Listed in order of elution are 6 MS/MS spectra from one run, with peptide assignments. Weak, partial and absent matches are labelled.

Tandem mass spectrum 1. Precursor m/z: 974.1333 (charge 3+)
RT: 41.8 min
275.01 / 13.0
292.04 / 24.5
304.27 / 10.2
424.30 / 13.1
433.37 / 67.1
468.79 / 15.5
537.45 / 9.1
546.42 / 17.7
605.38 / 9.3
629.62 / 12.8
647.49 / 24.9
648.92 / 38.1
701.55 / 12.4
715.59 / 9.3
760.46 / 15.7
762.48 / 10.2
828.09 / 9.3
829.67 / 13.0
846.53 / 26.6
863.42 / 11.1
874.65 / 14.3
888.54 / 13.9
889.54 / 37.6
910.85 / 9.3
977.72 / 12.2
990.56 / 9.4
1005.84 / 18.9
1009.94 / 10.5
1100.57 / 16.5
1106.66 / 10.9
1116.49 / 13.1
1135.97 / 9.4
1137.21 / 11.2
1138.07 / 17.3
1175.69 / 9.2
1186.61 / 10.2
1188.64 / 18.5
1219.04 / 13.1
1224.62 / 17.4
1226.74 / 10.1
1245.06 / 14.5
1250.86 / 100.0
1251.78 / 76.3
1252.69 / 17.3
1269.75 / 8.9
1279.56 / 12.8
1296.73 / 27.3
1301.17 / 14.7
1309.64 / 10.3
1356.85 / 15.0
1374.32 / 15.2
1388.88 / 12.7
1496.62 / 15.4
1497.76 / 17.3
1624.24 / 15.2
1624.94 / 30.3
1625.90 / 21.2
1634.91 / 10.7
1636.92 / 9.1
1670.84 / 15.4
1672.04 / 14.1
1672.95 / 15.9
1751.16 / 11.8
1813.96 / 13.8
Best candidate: (itraq8)-QITAQAW(diox)DGTTDYQVEETSRER
How sure: uncertain
Explained peaks: 304.27 y2 +ER, 1296.73 y10, 648.92 y10++, 1670.84 y14, 1245.06 y21++, 433.37 b1 +(itraq8)-Q, 546.42 b2 +I, 647.49 b3 +T, 846.53 b5 +AQ, 1250.86 b8 +AW(diox)D, 1624.94 b12, 1137.21 b17++, 760.46 y6-NH3, 888.54 y7-H2O, 701.55 b4-NH3, 889.54 y7-NH3 or a6, 1251.78 b8 M+1, 1625.90 b12 M+1

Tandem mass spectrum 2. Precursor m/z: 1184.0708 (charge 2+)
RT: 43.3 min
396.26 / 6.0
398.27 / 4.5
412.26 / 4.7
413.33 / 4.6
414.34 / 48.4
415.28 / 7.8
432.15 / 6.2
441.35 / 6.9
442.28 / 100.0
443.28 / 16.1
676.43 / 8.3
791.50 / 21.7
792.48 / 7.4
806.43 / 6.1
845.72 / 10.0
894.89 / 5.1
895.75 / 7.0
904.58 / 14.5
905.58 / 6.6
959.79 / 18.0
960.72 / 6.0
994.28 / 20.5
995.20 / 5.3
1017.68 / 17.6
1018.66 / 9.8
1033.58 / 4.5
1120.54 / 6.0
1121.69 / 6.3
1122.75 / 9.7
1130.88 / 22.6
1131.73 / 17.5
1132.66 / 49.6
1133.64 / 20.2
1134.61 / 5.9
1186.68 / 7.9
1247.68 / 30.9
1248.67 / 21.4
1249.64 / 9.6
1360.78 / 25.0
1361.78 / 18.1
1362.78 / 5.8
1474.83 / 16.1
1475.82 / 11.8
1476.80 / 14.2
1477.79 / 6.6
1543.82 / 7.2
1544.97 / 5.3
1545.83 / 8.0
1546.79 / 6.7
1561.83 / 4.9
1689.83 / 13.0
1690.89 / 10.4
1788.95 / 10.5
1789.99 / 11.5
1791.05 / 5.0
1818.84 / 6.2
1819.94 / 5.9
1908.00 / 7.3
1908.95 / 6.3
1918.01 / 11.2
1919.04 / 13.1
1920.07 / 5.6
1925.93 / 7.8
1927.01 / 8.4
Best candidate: (itraq8)-HPHDIIDDINSGAVEC(cam)P(ox)AS
How sure: uncertain
Explained peaks: 806.43 y8, 1120.54 y11 +INS, 1925.93 y18, 442.28 b1 +(itraq8)-H, 676.43 b3 +PH, 791.50 b4 +D, 904.58 b5 +I, 1017.68 b6 +I, 1132.66 b7 +D, 1247.68 b8 +D, 1360.78 b9 +I, 1474.83 b10 +N, 1561.83 b11 +S, 1689.83 b13 +GA, 845.72 b13++, 1788.95 b14 +V, 1918.01 b15 +E, 959.79 b15++, 432.15 y4-H2O, 1908.00 y18-H2O, 1543.82 b11-H2O, 1122.75 b18-H2O++, 414.34 a1, 443.28 b1 M+1, 792.48 b4 M+1, 905.58 b5 M+1, 1018.66 b6 M+1, 1133.64 b7 M+1, 1248.67 b8 M+1, 1361.78 b9 M+1, 1475.82 b10 M+1, 1544.97 b11-H2O M+1, 1690.89 b13 M+1, 1789.99 b14 M+1, 1919.04 b15 M+1, 1927.01 y18 M+1

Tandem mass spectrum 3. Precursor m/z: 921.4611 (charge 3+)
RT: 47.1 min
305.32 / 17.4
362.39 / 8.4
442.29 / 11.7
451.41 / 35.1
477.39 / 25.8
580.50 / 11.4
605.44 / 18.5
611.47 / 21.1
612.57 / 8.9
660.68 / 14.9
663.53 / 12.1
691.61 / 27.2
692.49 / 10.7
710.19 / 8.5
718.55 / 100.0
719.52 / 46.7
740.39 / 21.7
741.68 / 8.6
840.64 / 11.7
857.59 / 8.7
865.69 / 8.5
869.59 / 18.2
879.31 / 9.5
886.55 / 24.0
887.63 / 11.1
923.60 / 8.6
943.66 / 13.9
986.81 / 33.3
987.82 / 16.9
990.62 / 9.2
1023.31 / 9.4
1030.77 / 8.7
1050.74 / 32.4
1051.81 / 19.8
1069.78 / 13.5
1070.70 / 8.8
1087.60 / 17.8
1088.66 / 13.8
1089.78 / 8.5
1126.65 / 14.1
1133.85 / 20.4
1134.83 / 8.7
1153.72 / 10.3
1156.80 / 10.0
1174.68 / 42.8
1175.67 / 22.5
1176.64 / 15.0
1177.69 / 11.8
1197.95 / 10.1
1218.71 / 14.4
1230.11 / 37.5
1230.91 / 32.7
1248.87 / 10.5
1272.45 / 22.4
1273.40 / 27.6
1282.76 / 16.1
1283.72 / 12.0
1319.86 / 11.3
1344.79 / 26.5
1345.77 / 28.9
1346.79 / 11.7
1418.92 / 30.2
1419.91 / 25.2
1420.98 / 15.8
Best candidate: (itraq8)-DANLPAGSM(ox)AAVGLSW(diox)EEC(cam)K(itraq8)
How sure: probable
Bond coverage: 14 of 19
Protein: Fatty acid synthase (Fasn, P12785)
Explained peaks: 451.41 y1 +K(itraq8), 611.47 y2 +C(cam), 740.39 y3 +E, 869.59 y4 +E, 1087.60 y5 +W(diox), 1174.68 y6 +S, 1344.79 y8 +GL, 1023.31 y16++, 605.44 b3 +(itraq8)-DAN, 718.55 b4 +L, 886.55 b6 +PA, 943.66 b7 +G, 1030.77 b8 +S, 1248.87 b10 +M(ox)A, 1319.86 b11 +A, 660.68 b11++, 1418.92 b12 +V, 710.19 b12++, 1156.80 b19++, 612.57 y2 M+1, 719.52 b4 M+1, 887.63 b6 M+1, 1088.66 y5 M+1, 1175.67 y6 M+1, 1419.91 b12 M+1

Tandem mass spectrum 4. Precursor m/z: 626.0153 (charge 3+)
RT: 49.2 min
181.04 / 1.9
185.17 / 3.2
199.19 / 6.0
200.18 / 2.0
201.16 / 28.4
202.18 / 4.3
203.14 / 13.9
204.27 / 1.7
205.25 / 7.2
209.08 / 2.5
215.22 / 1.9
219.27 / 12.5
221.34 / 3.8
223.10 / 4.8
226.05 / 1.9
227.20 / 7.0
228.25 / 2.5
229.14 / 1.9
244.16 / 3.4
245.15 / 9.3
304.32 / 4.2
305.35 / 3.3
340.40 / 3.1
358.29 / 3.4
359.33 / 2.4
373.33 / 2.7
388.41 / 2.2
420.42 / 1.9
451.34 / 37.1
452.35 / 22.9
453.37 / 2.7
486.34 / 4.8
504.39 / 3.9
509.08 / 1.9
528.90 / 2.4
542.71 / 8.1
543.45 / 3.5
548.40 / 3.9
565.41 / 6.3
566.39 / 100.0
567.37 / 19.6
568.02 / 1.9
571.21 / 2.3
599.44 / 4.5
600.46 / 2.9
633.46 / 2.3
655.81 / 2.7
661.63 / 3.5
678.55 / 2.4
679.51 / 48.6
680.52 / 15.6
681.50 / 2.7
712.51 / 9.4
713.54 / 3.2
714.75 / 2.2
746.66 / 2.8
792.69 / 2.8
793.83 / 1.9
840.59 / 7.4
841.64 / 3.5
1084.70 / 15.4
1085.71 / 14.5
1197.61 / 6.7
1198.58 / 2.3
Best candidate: (itraq8)-LVC(cam)DEIYN(deam)IK(itraq8)
How sure: outside chance
Runners-up: (itraq8)-LVC(cam)DEIYIN(deam)K(itraq8) (outside chance)
Explained peaks, taking the likeliest candidate: 451.34 y1 +K(itraq8), 679.51 y3 +N(deam)I, 340.40 y3++, 1084.70 y6 +EIY, 542.71 y6++, 1197.61 b7, 599.44 b7++, 1198.58 b7 M+1

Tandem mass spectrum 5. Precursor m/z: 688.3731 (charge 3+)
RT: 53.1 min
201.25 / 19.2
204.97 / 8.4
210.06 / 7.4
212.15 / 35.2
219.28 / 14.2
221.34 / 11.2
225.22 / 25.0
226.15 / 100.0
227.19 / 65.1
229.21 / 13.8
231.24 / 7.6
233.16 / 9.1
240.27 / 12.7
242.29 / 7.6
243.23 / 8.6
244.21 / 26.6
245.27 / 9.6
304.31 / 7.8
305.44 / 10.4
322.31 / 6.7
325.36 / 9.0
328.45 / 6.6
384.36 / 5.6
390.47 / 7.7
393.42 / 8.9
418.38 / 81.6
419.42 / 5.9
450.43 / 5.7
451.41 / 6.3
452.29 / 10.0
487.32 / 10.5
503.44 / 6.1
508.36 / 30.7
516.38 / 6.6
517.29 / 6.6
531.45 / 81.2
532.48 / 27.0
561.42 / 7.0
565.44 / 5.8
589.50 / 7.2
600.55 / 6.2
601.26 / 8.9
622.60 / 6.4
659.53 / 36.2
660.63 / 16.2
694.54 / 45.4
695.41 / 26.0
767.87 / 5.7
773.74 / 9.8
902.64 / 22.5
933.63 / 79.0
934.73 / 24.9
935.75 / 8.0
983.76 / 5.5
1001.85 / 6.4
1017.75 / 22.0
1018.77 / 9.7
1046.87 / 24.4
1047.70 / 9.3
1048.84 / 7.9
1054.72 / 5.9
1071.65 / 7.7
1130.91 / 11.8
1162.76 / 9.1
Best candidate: (itraq8)-LLQNEDLGT(-h2o)VYLNER
How sure: favoured
Explained peaks: 304.31 y2 +ER, 418.38 y3 +N, 531.45 y4 +L, 694.54 y5 +Y, 933.63 y8 +GT(-h2o)V, 659.53 b3 +(itraq8)-LLQ, 773.74 b4 +N, 902.64 b5 +E, 1017.75 b6 +D, 1130.91 b7 +L, 390.47 a1, 503.44 a2, 419.42 y3 M+1, 532.48 y4 M+1, 660.63 b3 M+1, 695.41 y5 M+1, 934.73 y8 M+1, 1018.77 b6 M+1

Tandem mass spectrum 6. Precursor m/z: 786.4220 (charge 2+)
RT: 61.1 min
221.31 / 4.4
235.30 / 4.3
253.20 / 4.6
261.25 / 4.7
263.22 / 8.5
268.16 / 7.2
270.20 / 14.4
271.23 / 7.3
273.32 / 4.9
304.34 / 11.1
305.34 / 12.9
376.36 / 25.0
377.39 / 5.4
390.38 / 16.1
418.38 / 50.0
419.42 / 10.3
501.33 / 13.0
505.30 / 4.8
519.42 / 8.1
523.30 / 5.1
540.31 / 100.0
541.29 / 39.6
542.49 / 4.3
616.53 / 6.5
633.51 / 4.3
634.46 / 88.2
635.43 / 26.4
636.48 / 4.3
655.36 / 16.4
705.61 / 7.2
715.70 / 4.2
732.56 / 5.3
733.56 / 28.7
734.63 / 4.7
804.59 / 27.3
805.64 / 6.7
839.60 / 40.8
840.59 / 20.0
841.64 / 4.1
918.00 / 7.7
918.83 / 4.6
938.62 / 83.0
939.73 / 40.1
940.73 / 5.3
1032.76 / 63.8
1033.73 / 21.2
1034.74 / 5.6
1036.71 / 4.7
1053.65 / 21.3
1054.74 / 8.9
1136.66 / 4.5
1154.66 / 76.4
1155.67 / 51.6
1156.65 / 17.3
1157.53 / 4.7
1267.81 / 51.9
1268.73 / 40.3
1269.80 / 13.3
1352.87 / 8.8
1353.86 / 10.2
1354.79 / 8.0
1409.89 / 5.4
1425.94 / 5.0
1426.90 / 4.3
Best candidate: (itraq8)-ITDVALDFW(diox)R
How sure: probable
Bond coverage: 7 of 9
Protein: Torsin-1A (Tor1a, Q68G38)
Explained peaks: 540.31 y3 +FW(diox)R, 655.36 y4 +D, 839.60 y6 +AL, 938.62 y7 +V, 1053.65 y8 +D, 1154.66 y9 +T, 418.38 b1 +(itraq8)-I, 519.42 b2 +T, 634.46 b3 +D, 733.56 b4 +V, 804.59 b5 +A, 1032.76 b7 +LD, 523.30 y3-NH3, 1036.71 y8-NH3, 1136.66 y9-H2O, 501.33 b2-H2O, 616.53 b3-H2O, 390.38 a1, 705.61 a4, 419.42 b1 M+1, 541.29 y3 M+1, 635.43 b3 M+1, 734.63 b4 M+1, 805.64 b5 M+1, 840.59 y6 M+1, 939.73 y7 M+1, 1033.73 b7 M+1, 1054.74 y8 M+1, 1155.67 y9 M+1

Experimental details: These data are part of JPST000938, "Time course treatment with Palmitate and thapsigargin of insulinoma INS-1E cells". Sampled organism(s): Rattus rattus. Sample conditions: material: INS-1E insulinoma cells; strain: INS-1E. Proteins were cut into peptides with trypsin. Mass spectrometer: LTQ Orbitrap Velos. Fragmentation method: CID. MS2 resolution: low (0.5 m/z tolerance).